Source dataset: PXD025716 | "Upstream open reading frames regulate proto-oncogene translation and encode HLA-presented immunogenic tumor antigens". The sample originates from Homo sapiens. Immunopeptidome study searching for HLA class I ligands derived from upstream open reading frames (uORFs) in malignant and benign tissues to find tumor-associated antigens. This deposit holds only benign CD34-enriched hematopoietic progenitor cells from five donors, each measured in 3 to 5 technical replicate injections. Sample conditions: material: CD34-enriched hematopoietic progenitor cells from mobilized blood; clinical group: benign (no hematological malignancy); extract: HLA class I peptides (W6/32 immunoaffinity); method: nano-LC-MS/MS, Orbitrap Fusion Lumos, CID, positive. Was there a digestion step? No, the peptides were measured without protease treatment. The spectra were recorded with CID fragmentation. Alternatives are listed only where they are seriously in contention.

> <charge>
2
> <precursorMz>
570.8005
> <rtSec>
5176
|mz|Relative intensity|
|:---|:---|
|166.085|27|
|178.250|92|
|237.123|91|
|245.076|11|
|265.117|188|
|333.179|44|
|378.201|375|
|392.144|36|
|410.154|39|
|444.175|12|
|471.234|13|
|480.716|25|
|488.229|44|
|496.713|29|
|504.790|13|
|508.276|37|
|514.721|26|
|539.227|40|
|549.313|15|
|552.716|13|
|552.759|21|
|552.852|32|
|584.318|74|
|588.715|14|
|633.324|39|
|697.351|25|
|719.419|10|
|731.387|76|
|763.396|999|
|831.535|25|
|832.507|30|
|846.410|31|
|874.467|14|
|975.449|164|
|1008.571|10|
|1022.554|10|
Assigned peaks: y1 (166.085), a2 (237.123), b2 (265.117), b3 (378.201), y4 (508.276), b6 (633.324), y7 (763.396), b8 (874.467)
Top hit: TYIPGTQITF
Estimated confidence: 99%
Modified residues: none | Chemical formula: C54H81N11O16 | Precursor error: +0.2 ppm | Matched intensity: 64% | Cleavages seen: 5 of 9 | Source protein: Nuclear receptor corepressor 1 (NCOR1, O75376) | Order not shown by the fragments: T1-Y2, P4-T6, Q7-I8
Probably co-isolated: HYGLLFDEF, 2+, precursor 570.77. Ions: y3 (410.154), b4 (471.234), b5 (584.318), b6 (731.387), b7 (846.410), b8 (975.449)